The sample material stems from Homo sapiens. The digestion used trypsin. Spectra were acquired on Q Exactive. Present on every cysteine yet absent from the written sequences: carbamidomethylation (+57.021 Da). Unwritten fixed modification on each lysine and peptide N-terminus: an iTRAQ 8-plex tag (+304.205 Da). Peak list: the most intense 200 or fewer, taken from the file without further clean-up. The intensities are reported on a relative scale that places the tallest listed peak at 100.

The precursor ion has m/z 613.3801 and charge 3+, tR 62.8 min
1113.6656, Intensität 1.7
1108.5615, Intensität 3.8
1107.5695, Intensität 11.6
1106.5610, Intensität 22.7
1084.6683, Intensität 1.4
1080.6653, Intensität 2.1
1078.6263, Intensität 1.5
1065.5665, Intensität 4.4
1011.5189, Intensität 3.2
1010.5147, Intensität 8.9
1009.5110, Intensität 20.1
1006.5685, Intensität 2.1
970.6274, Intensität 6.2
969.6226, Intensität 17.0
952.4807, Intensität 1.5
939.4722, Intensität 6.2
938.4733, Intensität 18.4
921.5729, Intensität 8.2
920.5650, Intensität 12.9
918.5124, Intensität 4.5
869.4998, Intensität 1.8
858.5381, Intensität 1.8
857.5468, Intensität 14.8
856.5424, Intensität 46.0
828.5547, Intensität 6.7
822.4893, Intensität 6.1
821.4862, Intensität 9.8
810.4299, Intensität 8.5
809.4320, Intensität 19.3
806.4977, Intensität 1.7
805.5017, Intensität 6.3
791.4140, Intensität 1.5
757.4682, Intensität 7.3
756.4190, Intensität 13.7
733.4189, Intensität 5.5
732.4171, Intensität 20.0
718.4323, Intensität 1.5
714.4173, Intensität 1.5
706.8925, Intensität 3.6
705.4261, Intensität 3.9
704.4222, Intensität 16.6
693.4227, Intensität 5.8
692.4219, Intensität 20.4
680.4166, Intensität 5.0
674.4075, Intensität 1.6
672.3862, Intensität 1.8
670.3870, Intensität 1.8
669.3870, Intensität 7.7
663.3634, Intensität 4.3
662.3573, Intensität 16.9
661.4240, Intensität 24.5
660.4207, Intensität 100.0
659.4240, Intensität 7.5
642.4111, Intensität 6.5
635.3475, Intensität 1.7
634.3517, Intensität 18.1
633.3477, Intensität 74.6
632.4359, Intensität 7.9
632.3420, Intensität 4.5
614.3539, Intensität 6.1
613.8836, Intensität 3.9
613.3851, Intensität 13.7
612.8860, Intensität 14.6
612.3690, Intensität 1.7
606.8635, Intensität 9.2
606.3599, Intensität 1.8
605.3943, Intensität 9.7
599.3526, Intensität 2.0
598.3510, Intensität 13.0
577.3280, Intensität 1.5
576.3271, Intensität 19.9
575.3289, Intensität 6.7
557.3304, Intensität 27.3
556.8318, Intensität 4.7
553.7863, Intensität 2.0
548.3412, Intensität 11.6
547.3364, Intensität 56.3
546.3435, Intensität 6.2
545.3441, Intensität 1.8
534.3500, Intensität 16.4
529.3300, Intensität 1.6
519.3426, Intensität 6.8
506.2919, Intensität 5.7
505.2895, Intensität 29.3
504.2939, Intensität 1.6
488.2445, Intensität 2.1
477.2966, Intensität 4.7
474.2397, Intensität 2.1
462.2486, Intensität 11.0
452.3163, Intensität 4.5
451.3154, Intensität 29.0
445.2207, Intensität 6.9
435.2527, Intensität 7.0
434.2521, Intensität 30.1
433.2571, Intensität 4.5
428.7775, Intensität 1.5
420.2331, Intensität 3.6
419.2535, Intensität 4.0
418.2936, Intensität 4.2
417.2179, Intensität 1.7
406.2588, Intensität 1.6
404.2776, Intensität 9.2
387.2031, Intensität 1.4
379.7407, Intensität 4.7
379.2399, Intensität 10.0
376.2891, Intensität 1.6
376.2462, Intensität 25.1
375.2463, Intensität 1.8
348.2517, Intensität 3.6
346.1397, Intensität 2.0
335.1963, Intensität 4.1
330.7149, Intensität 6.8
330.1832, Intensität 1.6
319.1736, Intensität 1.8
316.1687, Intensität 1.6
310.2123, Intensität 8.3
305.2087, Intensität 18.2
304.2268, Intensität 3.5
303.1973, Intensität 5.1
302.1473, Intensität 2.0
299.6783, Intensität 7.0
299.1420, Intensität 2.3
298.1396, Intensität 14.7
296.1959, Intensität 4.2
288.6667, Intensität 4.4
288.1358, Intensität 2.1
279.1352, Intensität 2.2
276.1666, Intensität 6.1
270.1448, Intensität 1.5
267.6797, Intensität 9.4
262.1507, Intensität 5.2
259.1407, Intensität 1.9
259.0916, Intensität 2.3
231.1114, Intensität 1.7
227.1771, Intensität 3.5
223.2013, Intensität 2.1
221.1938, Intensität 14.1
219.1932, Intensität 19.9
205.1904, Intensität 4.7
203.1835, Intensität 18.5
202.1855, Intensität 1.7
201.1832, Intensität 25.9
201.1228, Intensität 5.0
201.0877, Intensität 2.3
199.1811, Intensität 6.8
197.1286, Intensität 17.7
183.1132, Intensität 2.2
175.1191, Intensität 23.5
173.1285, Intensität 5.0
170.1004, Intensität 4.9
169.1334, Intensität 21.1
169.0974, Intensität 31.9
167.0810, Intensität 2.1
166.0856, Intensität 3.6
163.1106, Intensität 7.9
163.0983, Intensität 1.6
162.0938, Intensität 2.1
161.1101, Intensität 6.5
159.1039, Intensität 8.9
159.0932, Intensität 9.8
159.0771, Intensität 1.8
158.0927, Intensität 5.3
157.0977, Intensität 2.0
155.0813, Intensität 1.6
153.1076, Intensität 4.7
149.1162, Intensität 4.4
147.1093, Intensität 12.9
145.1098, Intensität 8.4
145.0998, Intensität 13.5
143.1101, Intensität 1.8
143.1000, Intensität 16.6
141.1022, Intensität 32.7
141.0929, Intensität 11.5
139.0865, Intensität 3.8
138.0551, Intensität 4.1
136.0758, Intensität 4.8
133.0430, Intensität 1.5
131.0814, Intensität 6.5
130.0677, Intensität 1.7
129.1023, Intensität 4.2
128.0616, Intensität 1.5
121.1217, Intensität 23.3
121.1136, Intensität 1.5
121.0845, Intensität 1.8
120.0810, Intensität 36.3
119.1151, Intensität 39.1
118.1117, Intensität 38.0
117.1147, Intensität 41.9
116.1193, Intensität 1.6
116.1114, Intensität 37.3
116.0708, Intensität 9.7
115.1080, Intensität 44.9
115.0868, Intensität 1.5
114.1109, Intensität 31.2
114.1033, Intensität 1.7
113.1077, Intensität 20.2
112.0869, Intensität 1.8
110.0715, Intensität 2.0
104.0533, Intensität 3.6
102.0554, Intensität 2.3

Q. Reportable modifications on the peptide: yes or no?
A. Yes, the peptide has oxidation on M10.

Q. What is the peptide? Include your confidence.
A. ELLPVLISAM[Oxidation]K (confidence 99%)

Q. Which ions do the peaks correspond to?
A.
y(1): 451.32
y(2): 598.35
y(2)^2: 299.68
y(3): 669.39
y(3)^2: 335.20
y(4): 756.42
y(5): 869.50
b(1): 434.25
b(2): 547.34
b(3): 660.42
b(4): 757.47
b(5): 856.54
b(6): 969.62
y(2)-CH4SO: 534.35
y(2)-CH4SO^2: 267.68
y(3)-CH4SO^2: 303.20
y(4)-CH4SO: 692.42
y(5)-CH4SO: 805.50
b(2)-H2O: 529.33
b(3)-H2O: 642.41
a(1): 406.26
a(2): 519.34
int(LPV): 310.21
imm(E): 102.06
imm(M): 104.05
cleaved tag: 305.21
reporter ion: 113.11
reporter ion: 114.10
reporter ion: 114.11
reporter ion: 115.11
reporter ion: 116.11
reporter ion: 116.12
reporter ion: 117.11
reporter ion: 118.11
reporter ion: 119.12
reporter ion: 121.11
reporter ion: 121.12
b(1) iso1: 435.25
y(1) iso1: 452.32
b(2) iso1: 548.34
y(2) iso1: 599.35
b(3) iso1: 661.42
y(3) iso1: 670.39
y(4)-CH4SO iso1: 693.42
y(5)-CH4SO iso1: 806.50
b(5) iso1: 857.55
b(6) iso1: 970.63
Further peaks fit a co-eluting peptide: AEAGVPAEFSIWTR/3 at m/z 613.33, with y(1) 175.12, y(2) 276.17, b(2) 505.29, y(4) 575.33, b(3) 576.33, b(4) 633.35, y(5) 662.36, b(5) 732.42, y(7) 938.47, y(8) 1009.51, y(9) 1106.56